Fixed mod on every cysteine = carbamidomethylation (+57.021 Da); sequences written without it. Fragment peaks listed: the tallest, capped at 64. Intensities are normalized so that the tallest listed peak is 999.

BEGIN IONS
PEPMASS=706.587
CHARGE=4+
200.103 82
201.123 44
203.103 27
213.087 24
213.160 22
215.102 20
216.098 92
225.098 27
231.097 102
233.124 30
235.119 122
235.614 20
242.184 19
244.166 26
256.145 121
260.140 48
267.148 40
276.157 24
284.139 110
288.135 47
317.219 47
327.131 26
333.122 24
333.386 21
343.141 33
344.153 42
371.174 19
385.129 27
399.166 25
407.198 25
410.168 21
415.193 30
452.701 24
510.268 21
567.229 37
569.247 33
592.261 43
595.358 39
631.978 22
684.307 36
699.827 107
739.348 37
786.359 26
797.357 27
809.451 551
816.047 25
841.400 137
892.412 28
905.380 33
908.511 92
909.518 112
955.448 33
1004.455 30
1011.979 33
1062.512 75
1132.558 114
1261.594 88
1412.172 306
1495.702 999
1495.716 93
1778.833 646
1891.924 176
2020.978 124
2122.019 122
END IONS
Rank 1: SGAQATWTELPWPHEKVD(-18.01)GALCMEK
P(correct): 0.85
Mods: dehydration on D18 | Intensity explained: 69% | Bond coverage: 17 of 24 | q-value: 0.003 | Species: Homo sapiens | Order not fixed by the main ion series: S1-A3, T6-W7, D18-L21, E24-K25
Peak identities: 276.157 -> y2, 407.198 -> y3, 567.229 -> y4, 905.380 -> y8, 1004.455 -> y9, 1132.558 -> y10, 1261.594 -> y11, 699.827 -> y12²⁺, 1495.702 -> y13, 841.400 -> y14²⁺, 1778.833 -> y15, 1891.924 -> y16, 2020.978 -> y17, 2122.019 -> y18, 216.098 -> b3, 344.153 -> b4, 415.193 -> b5, 739.348 -> y13-H2O²⁺, 327.131 -> b4-NH3, 684.307 -> b7-H2O, 1412.172 -> precursor²⁺, 200.103 -> AQ internal, 203.103 -> TE-CO internal, 213.087 -> TE-H2O internal, 231.097 -> TE internal, 235.119 -> PH internal, 256.145 -> PW-CO internal, 260.140 -> TW-CO internal, 284.139 -> PW internal, 288.135 -> TW internal

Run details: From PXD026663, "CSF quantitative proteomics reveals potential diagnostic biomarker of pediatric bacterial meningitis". The origin of the sample is Homo sapiens. Experimental condition: material: cerebrospinal fluid. Enzymatic digestion was performed using trypsin. The mass spectrometer was Q Exactive. These are deconvoluted peaks, so an ion of higher charge, the precursor included, can appear at its 1+ m/z.